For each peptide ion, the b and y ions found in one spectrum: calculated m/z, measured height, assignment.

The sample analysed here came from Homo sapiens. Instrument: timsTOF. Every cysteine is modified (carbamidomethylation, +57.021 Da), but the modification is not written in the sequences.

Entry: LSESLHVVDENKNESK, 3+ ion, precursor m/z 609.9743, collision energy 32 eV
201.123 , 0.703 <b2>
477.230 , 0.615 <y4>
649.820 , 0.659 <y11^2>
667.341 , 0.637 <b6>
841.405 , 0.791 <b15^2>
857.916 , 0.747 <y15^2>
963.438 , 1.000 <y8>
1062.506 , 0.396 <y9>
1161.575 , 0.539 <y10>

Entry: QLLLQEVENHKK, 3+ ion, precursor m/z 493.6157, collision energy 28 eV
242.150 , 0.383 <b2>
275.208 , 0.359 <y2>
328.180 , 0.767 <y5^2>
355.234 , 0.228 <b3>
377.714 , 0.623 <y6^2>
412.267 , 0.611 <y3>
442.235 , 0.833 <y7^2>
468.318 , 0.539 <b4>
506.265 , 0.641 <y8^2>
526.310 , 0.138 <y4>
562.807 , 0.431 <y9^2>
619.349 , 0.497 <y10^2>
655.352 , 1.000 <y5>
754.421 , 0.347 <y6>
883.463 , 0.258 <y7>
1011.522 , 0.060 <y8>
1124.606 , 0.293 <y9>

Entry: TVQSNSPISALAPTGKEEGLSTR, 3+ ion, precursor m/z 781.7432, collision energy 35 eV
329.182 , 0.643 <b3>
460.246 , 0.439 <y8^2>
530.257 , 0.367 <b5>
533.304 , 0.128 <y5>
587.807 , 0.536 <y11^2>
617.289 , 0.383 <b6>
623.325 , 0.469 <y12^2>
662.347 , 0.224 <y6>
679.867 , 0.275 <y13^2>
714.342 , 0.388 <b7>
715.386 , 0.566 <y14^2>
758.902 , 0.337 <y15^2>
815.444 , 0.306 <y16^2>
841.441 , 0.235 <b17^2>
863.970 , 0.352 <y17^2>
907.486 , 0.760 <y18^2>
919.484 , 0.556 <y8>
964.508 , 0.271 <y19^2>
985.495 , 0.367 <b10>
1008.024 , 0.959 <y20^2>
1072.053 , 1.000 <y21^2>
1174.606 , 0.459 <y11>
1245.643 , 0.332 <y12>

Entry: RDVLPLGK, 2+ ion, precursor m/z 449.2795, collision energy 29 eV
204.134 , 0.378 <y2>
272.135 , 0.243 <b2>
317.218 , 0.277 <y3>
371.204 , 0.297 <b3>
414.271 , 0.351 <y4>
484.288 , 1.000 <b4>
581.341 , 0.311 <b5>
626.424 , 0.172 <y6>
694.425 , 0.510 <b6>
741.451 , 0.230 <y7>
751.446 , 0.324 <b7>

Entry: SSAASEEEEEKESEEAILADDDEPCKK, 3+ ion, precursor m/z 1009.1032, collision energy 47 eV
317.146 , 0.978 <b4>
388.684 , 0.933 <y6^2>
532.291 , 0.540 <y4>
533.220 , 1.000 <b6>
539.229 , 0.742 <y9^2>
595.772 , 0.742 <y10^2>
661.334 , 0.876 <y5>
761.805 , 0.742 <b14^2>
776.361 , 0.584 <y6>
791.305 , 0.618 <b8>
826.326 , 0.955 <b15^2>
861.845 , 0.832 <b16^2>
891.388 , 0.101 <y7>
924.912 , 0.629 <y16^2>
974.929 , 0.674 <b18^2>
1006.415 , 0.438 <y8>
1010.447 , 0.259 <b19^2>
1049.391 , 0.382 <b10>
1077.452 , 0.236 <y9>
1190.536 , 0.360 <y10>
1355.082 , 0.641 <y23^2>
1503.700 , 0.416 <y13>

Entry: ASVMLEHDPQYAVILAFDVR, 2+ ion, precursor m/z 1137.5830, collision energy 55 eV
274.187 , 0.952 <y2>
502.269 , 0.481 <b5>
536.283 , 0.365 <y4>
607.320 , 0.654 <y5>
631.312 , 0.481 <b6>
768.371 , 1.000 <b7>
833.488 , 0.375 <y7>
883.398 , 0.664 <b8>
932.556 , 0.260 <y8>
1294.715 , 0.635 <y11>
1391.768 , 0.183 <y12>
1506.795 , 0.106 <y13>

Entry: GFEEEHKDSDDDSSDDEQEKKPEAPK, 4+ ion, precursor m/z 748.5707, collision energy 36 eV
541.298 , 0.350 <y5>
592.320 , 0.548 <y10^2>
645.249 , 1.000 <b11^2>
669.393 , 0.083 <y6>
707.346 , 0.427 <y12^2>
794.378 , 0.318 <y14^2>
797.488 , 0.261 <y7>
904.822 , 0.064 <b16^2>
909.405 , 0.586 <y16^2>
1059.438 , 0.529 <b9>
1067.948 , 0.369 <y19^2>
1174.465 , 0.229 <b10>

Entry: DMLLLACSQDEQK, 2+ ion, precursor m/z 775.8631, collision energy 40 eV
657.364 , 0.817 <b6>
734.332 , 0.338 <y6>
894.362 , 1.000 <y7>
965.399 , 0.296 <y8>
1078.483 , 0.127 <y9>
1304.651 , 0.197 <y11>

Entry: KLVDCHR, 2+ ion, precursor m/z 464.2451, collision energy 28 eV
312.178 , 0.673 <y2>
456.282 , 0.358 <b4>
472.209 , 0.605 <y3>
587.235 , 0.444 <y4>
686.304 , 1.000 <y5>
799.388 , 0.710 <y6>

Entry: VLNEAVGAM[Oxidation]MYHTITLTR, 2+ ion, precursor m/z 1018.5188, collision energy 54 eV
456.245 , 0.833 <b4>
603.382 , 1.000 <y5>
626.351 , 0.893 <b6>
704.430 , 0.310 <y6>
841.489 , 0.714 <y7>
1004.552 , 0.131 <y8>
1135.593 , 0.524 <y9>